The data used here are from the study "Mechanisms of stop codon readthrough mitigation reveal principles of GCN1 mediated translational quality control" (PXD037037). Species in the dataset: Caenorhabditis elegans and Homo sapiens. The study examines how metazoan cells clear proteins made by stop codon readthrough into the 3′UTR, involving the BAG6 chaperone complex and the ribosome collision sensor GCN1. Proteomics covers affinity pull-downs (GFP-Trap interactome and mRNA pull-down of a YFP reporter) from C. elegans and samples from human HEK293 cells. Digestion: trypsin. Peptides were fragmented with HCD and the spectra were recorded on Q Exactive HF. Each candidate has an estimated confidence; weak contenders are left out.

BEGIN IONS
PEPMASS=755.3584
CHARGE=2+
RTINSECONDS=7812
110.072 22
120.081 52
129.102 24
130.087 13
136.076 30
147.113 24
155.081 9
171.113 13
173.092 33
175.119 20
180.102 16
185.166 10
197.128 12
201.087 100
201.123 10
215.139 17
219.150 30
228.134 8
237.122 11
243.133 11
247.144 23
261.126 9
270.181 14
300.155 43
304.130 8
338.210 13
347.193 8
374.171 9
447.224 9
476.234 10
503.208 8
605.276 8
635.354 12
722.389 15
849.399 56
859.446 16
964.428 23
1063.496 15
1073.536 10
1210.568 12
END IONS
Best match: AEVFVDPFEEAEK (99%)
PTMs: none | Monoisotopic mass: 1508.7035 Da | Bond coverage: 9 of 12 | Species: Caenorhabditis elegans
Peaks accounted for: 120.081: Imm-F, 129.102: y1-H2O, 130.087: y1-NH3, 147.113: y1, 173.092: a2, 201.087: b2, 219.150: VF-CO internal, 247.144: VF internal, 300.155: b3, 347.193: y3, 374.171: PFE internal, 447.224: b4, 476.234: y4, 605.276: y5, 849.399: y7, 964.428: y8, 1063.496: y9, 1210.568: y10